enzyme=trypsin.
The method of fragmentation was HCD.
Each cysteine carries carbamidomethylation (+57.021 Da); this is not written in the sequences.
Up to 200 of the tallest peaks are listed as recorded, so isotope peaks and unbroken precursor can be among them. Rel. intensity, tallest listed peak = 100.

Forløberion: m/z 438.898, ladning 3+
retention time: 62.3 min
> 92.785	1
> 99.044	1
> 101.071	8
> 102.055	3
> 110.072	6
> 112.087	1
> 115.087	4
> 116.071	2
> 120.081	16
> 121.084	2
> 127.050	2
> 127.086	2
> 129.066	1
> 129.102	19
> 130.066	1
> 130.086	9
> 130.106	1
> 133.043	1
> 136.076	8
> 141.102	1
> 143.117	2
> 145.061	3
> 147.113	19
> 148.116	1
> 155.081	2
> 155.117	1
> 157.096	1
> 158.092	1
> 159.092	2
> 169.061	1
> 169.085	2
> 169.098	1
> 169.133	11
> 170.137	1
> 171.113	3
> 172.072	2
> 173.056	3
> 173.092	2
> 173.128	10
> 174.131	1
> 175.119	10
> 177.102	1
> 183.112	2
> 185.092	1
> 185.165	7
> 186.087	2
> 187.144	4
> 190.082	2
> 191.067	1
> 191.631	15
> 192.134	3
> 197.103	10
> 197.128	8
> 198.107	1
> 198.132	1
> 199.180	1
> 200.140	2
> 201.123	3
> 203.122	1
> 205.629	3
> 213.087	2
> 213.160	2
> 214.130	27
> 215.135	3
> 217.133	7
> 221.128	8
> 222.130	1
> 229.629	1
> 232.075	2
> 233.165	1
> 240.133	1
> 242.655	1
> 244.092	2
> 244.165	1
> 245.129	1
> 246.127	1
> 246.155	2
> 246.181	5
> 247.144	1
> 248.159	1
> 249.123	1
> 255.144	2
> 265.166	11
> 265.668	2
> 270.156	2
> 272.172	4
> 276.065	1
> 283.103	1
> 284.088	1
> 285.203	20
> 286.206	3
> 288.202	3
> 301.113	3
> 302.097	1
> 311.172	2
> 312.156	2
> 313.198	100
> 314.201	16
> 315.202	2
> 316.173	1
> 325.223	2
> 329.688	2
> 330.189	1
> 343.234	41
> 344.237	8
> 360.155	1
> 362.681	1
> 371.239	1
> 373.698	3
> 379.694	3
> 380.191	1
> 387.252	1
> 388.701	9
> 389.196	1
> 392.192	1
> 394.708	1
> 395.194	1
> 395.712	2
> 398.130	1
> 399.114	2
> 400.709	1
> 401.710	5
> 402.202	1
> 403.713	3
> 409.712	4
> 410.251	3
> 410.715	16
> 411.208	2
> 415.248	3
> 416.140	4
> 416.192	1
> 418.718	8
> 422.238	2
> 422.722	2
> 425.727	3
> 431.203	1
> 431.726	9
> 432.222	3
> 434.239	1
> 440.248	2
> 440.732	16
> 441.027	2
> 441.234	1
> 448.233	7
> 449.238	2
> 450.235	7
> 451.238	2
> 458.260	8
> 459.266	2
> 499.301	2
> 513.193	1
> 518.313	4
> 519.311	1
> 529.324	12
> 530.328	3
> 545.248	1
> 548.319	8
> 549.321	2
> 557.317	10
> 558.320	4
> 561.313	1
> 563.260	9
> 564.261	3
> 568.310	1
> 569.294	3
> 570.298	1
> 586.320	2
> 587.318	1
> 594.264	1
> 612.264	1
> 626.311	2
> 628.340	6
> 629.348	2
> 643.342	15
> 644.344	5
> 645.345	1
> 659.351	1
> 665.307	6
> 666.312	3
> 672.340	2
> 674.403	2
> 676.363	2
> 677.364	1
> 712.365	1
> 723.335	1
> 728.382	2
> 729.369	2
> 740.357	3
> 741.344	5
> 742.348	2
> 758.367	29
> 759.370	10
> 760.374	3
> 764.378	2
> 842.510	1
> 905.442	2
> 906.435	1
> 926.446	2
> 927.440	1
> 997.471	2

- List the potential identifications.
  GRVPFN[+0.9840]GQDPVK
Probability: 99%
Lower-ranked matches: none

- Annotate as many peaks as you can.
  101.071 = imm. Q | 112.087 = imm. R-NH3 | 120.081 = imm. F | 121.084 = imm. F M+1 | 129.102 = y1-H2O | 130.086 = y1-NH3 | 130.106 = y1-H2O M+1 | 145.061 = internal N[+0.9840]G-CO | 147.113 = y1 | 148.116 = y1 M+1 | 158.092 = internal GQ-CO | 169.133 = internal VP-CO | 170.137 = internal VP-CO M+1 | 173.056 = internal N[+0.9840]G | 185.092 = internal DP-CO | 186.087 = internal GQ | 197.103 = b2-NH3 | 197.128 = internal VP | 198.107 = b2-NH3 M+1 | 198.132 = internal VP M+1 | 205.629 = b4²⁺ | 213.087 = internal DP | 214.130 = b2 | 215.135 = b2 M+1 | 217.133 = internal PF-CO | 244.092 = internal QD | 245.129 = internal PF | 246.181 = y2 | 270.156 = b5-H2O²⁺ | 285.203 = a3 | 286.206 = a3 M+1 | 301.113 = internal N[+0.9840]GQ | 312.156 = internal DPV | 313.198 = b3 | 314.201 = b3 M+1 | 315.202 = b3 M+2 | 325.223 = y3-H2O | 343.234 = y3 | 344.237 = y3 M+1 | 360.155 = internal PFN[+0.9840] | 410.251 = b4 | 416.140 = internal N[+0.9840]GQD | 440.248 = y4-H2O | 458.260 = y4 | 459.266 = y4 M+1 | 529.324 = a5 | 530.328 = a5 M+1 | 557.317 = b5 | 558.320 = b5 M+1 | 568.310 = y5-H2O | 569.294 = y5-NH3 | 570.298 = y5-NH3 M+1 | 586.320 = y5 | 587.318 = y5 M+1 | 626.311 = y6-NH3 | 643.342 = y6 | 644.344 = y6 M+1 | 645.345 = y6 M+2 | 672.340 = b6 | 729.369 = b7 | 740.357 = y7-H2O | 741.344 = y7-NH3 | 742.348 = y7-NH3 M+1 | 758.367 = y7 | 759.370 = y7 M+1 | 760.374 = y7 M+2 | 905.442 = y8

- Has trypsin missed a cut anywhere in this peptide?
  1, located after R2.

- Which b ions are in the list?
  b2, b3, b4, b5, b6 and b7.

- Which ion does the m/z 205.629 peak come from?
  Assignment for m/z 205.629: b4²⁺, i.e. the first 4 residues (GRVP), charge 2+.